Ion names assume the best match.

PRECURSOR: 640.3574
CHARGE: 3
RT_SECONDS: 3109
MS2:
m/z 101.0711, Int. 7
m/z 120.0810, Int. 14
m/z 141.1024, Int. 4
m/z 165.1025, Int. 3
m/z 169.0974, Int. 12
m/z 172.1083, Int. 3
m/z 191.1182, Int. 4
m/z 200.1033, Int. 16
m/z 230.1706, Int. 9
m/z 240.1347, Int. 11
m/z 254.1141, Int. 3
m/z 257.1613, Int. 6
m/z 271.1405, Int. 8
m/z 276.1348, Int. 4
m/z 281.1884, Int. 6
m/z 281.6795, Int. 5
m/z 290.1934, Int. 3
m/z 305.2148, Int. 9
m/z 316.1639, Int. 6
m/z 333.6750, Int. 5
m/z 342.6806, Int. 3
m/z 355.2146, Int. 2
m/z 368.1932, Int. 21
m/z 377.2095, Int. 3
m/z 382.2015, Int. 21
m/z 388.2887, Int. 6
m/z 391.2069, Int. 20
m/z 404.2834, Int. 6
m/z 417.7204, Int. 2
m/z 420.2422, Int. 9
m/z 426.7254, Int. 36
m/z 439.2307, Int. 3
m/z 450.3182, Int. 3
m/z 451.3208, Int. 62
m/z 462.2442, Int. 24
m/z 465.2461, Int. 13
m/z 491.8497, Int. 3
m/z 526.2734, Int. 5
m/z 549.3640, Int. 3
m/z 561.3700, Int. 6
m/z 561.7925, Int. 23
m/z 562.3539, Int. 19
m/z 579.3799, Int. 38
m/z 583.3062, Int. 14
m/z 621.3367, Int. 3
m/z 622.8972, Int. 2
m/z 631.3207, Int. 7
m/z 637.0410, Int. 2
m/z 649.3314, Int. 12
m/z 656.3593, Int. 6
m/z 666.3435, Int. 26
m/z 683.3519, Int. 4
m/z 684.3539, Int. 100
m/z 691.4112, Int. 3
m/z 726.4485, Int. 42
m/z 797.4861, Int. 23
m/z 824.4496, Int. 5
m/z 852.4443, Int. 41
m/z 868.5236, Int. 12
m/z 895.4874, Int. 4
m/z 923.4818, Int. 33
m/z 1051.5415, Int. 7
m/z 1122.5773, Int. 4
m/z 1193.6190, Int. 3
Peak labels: -
Peptide call: no reliable match

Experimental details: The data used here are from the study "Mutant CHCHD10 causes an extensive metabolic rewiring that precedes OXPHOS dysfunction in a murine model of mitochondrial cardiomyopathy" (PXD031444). Sampled organism(s): Mus musculus. The sample: material: heart. Protein cleavage by trypsin. Fragmentation by HCD; spectra measured on Orbitrap Fusion Lumos.